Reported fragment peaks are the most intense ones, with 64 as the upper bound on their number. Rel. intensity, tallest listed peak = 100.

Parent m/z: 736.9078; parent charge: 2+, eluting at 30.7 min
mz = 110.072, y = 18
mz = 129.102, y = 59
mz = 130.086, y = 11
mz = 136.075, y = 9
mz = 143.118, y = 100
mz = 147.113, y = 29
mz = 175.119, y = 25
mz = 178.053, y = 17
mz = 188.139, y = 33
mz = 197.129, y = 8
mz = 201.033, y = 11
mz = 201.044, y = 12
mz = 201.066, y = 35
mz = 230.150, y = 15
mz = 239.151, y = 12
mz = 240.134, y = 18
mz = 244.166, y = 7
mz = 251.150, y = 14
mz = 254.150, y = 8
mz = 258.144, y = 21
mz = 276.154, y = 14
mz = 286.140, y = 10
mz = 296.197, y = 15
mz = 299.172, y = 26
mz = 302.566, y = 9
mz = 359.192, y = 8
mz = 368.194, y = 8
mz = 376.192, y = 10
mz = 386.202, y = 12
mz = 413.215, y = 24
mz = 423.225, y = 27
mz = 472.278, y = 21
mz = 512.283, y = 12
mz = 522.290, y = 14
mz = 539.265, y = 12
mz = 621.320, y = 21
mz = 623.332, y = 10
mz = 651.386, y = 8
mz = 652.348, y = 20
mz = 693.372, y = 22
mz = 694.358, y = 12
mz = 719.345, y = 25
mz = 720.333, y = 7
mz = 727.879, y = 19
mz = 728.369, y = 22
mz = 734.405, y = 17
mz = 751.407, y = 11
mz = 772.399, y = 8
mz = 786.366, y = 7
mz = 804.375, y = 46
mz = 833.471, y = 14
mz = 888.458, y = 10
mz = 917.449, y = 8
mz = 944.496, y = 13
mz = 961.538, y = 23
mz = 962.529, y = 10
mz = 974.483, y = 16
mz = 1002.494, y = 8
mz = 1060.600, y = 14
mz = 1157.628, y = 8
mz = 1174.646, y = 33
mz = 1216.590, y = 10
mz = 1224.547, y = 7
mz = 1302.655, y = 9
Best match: [Carbamidomethyl]-LQNVQVISSDGKK
Match probability: 0.70
Peak assignments: y1-H2O 129.102, y1-NH3 130.086, a1 143.118, y1 147.113, b2 299.172, y7-NH3(2+) 359.192, b3 413.215, b4 512.283, y10-NH3(2+) 522.290, y6 621.320, y7 734.405, y8 833.471, y9 961.538, y10 1060.600, y11-NH3 1157.628, y11 1174.646

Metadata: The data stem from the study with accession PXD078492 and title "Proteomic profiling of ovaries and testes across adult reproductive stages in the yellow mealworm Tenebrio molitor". Origin (species): Tenebrio molitor. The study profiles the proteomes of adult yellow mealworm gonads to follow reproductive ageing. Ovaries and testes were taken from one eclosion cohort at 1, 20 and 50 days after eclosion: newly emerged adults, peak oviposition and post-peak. Conditions of this sample: material: ovary; time: 1 days post-eclosion. The peptides come from proteins digested with trypsin. Which instrument and fragmentation? Q Exactive HF and HCD.